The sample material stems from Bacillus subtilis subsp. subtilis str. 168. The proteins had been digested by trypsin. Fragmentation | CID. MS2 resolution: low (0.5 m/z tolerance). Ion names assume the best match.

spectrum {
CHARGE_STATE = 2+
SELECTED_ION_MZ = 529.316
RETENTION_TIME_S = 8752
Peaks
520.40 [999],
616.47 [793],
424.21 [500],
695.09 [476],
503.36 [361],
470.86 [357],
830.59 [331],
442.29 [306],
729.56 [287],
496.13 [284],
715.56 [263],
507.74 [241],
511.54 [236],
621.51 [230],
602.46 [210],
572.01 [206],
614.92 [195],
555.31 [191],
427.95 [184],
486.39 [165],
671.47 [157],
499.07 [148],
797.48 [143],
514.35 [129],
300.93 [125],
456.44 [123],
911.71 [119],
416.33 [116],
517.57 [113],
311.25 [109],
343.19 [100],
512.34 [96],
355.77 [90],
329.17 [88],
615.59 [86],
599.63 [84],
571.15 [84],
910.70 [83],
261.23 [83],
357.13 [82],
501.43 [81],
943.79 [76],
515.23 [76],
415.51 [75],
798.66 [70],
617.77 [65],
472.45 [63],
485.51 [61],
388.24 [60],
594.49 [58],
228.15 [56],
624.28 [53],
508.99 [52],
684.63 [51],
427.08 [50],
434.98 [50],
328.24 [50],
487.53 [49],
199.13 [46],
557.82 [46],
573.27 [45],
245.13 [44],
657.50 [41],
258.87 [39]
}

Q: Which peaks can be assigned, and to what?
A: b2+ 228.15, b3-H2O+ 311.25, b3+ 329.17, b4+ 442.29, y8++ 472.45, y4+ 503.36, p-H2O++ 520.40, b5+ 555.31, y5+ 616.47, y6+ 729.56, y7+ 830.59, b8+ 911.71, y8+ 943.79

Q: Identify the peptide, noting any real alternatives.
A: [Carbamyl]-ALTILNELK
Confidence: strong, 85%
Next best: other - very weak, 15%

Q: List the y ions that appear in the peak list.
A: y4, y5, y6, y7 and y8.

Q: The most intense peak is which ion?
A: The peak at m/z 520.40 is the ion p-H2O++, which here means the whole peptide after loss of water.